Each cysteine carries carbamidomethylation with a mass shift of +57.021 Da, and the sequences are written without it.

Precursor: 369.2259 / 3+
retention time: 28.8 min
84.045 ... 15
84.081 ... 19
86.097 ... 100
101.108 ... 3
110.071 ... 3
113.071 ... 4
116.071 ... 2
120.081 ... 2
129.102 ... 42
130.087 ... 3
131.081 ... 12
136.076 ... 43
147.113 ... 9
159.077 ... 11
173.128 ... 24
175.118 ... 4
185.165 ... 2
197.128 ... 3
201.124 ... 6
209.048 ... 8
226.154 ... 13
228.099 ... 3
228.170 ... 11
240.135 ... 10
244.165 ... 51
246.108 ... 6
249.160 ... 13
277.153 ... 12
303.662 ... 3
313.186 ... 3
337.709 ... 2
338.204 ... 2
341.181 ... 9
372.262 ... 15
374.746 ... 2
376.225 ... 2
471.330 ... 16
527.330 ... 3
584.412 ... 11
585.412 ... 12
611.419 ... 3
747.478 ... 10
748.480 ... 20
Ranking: {"TGSIYIVKPK": "high"}
Modifications: none
Calculated mass: 1104.6543 Da
Precursor error: +1.4 ppm
Matched intensity: 81%
Cleavages seen: 8 of 9
Order taken from the database: T1-G2
What each peak is: 86.097 [L/I immonium], 244.165 [y2], 136.076 [Y immonium], 129.102 [y1-H2O], 173.128 [internal SI-CO], 84.081 [K-NH3 immonium], 471.330 [y4], 372.262 [y3], 226.154 [y2-H2O], 249.160 [internal IY-CO], 277.153 [internal IY], 131.081 [a2], 228.170 [internal VK], 584.412 [y5], 159.077 [b2], 747.478 [y6], 341.181 [b4-H2O], 147.113 [y1], 246.108 [b3], 201.124 [internal SI], 101.108 [K immonium], 228.099 [b3-H2O], 130.087 [y1-NH3], 376.225 [internal YIV]

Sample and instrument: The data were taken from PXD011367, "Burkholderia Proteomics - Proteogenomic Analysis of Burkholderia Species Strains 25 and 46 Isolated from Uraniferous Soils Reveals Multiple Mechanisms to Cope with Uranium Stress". The sample analysed here came from Burkholderia sp. H5.7(2011). Conditions of this sample: strain: SRS-46; genome: SAMN08567954; material: cells; treatment: untreated (no uranium); dose: 0 µM uranium; time: 1 day; medium: 4 M medium with 0.04% yeast extract. Proteins were cut into peptides with trypsin. Instrument of acquisition: Q Exactive.